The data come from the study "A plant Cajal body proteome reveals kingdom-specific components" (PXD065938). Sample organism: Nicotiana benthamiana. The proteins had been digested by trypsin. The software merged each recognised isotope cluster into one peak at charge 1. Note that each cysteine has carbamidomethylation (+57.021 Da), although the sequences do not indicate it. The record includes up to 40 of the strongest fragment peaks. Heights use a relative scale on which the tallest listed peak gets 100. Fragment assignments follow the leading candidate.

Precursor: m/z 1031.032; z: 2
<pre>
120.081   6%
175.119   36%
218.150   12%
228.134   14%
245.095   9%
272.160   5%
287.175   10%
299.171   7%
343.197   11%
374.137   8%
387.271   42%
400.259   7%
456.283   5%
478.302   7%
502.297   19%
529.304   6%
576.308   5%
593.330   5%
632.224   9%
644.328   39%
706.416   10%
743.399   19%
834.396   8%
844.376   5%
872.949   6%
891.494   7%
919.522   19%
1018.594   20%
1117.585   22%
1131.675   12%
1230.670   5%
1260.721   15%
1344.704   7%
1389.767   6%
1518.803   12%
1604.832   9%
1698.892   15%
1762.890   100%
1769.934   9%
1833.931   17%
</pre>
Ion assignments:
| m/z | ion |
|---|---|
| 120.081 | F immonium |
| 218.150 | y2 |
| 228.134 | b2 |
| 245.095 | internal PM[+15.9949] |
| 299.171 | b3 |
| 374.137 | internal PM[+15.9949]E |
| 478.302 | y4 |
| 576.308 | y5-NH3 |
| 593.330 | y5 |
| 632.224 | internal PM[+15.9949]EEE |
| 706.416 | y6 |
| 872.949 | y15-H2O^2 |
| 919.522 | y8 |
| 1018.594 | y9 |
| 1131.675 | y10 |
| 1260.721 | y11 |
| 1389.767 | y12 |
| 1518.803 | y13 |
| 1698.892 | y15-CH4SO |
| 1762.890 | y15 |
| 1769.934 | y16-CH4SO |
| 1833.931 | y16 |
Top candidate: INAPM[+15.9949]EEEIVNVLDFIAK
Probability: 99%
Molecular formula: C92H149N21O30S
Precursor neutral mass: 2060.049 Da
Order not fixed by the main ion series: I1-N2, P4-M5, N11-V12, F15-I16, A17-K18